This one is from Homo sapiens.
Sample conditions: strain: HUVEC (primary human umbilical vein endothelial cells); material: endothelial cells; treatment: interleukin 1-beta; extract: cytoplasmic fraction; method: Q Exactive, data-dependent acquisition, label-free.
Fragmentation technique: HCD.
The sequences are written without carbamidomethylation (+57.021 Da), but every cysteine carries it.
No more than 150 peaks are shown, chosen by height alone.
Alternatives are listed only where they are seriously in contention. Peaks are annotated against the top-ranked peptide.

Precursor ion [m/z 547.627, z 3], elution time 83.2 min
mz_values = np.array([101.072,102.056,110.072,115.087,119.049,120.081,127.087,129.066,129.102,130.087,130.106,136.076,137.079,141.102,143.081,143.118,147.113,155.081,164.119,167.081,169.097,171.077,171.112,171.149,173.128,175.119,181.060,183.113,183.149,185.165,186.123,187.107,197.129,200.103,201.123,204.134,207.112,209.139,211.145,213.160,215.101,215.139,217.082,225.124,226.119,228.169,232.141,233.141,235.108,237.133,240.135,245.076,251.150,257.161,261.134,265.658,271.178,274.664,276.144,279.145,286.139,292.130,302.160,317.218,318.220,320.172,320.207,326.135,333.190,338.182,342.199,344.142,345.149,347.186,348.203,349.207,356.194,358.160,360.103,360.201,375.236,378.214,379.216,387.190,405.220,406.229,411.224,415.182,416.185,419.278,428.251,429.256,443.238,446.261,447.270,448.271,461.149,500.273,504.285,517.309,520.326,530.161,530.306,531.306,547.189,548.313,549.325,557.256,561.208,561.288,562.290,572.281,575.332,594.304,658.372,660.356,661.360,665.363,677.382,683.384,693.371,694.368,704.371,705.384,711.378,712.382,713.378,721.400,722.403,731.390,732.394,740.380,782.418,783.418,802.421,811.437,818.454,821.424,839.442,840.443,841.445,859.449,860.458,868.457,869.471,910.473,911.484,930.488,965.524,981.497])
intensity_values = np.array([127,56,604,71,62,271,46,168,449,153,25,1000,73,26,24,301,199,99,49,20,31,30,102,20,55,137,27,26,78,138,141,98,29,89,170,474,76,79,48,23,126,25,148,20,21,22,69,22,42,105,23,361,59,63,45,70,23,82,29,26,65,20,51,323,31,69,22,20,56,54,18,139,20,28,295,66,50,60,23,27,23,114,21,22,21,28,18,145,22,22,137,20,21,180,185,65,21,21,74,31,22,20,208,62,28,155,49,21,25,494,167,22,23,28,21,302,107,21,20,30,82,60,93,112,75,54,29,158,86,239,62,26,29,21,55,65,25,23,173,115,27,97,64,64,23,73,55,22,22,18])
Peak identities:
* 147.113 = y1 +K
* 204.134 = y2 +G
* 317.218 = y3 +L
* 446.261 = y4 +E
* 561.288 = y5 +D
* 660.356 = y6 +V
* 731.390 = y7 +A
* 802.421 = y8 +A
* 859.449 = y9 +G
* 930.488 = y10 +A
* 211.145 = b2 +PL
* 348.203 = b3 +H
* 447.270 = b4 +V
* 274.664 = b5++ +T
* 711.378 = b6 +Y
* 356.194 = b6++
* 782.418 = b7 +A
* 839.442 = b8 +G
* 910.473 = b9 +A
* 129.102 = y1-H2O
* 130.087 = y1-NH3
* 186.123 = y2-H2O
* 187.107 = y2-NH3
* 428.251 = y4-H2O
* 530.306 = b5-H2O
* 265.658 = b5-H2O++
* 693.371 = b6-H2O
* 347.186 = b6-H2O++
* 821.424 = b8-H2O
* 183.149 = a2
* 320.207 = a3
* 419.278 = a4
* 683.384 = a6
* 101.072 = int AG-CO
* 115.087 = int AA-CO
* 129.066 = int AG
* 143.081 = int AA
* 143.118 = int AV-CO
* 171.112 = int AV
* 173.128 = int VT-CO
* 183.113 = int VT-H2O
* 200.103 = int AGA
* 201.123 = int VT
* 207.112 = int YA-CO
* 209.139 = int HV-CO
* 215.101 = int VD
* 217.082 = int DE-CO
* 235.108 = int YA
* 237.133 = int HV
* 245.076 = int DE
* 251.150 = int LH
* 286.139 = int AVD
* 292.130 = int YAG
* 320.172 = int HVT-H2O
* 326.135 = int VDE-H2O
* 338.182 = int HVT
* 344.142 = int VDE
* 358.160 = int DEL
* 415.182 = int AVDE
* 102.056 = immonium E
* 110.072 = immonium H
* 136.076 = immonium Y
* 130.106 = y1-H2O isotope
* 137.079 = immonium Y isotope
* 318.220 = y3 isotope
* 345.149 = int VDE isotope
* 349.207 = b3 isotope
* 416.185 = int AVDE isotope
* 429.256 = y4-H2O isotope
* 448.271 = b4 isotope
* 531.306 = b5-H2O isotope
* 562.290 = y5 isotope
* 661.360 = y6 isotope
* 712.382 = b6 isotope
* 732.394 = y7 isotope
* 783.418 = b7 isotope
* 840.443 = b8 isotope
* 841.445 = b8 2nd isotope
* 860.458 = y9 isotope
* 911.484 = b9 isotope
Candidate peptides:
1. PLHVTYAGAAVDELGK (99%)
Modified residues: none; Formula: C74H117N19O23; Matched intensity: 76%; From protein: Phosphatidylethanolamine-binding protein 1 (PEBP1, P30086); Location: 24-39; Organism: Homo sapiens; Neutral mass: 1639.859 Da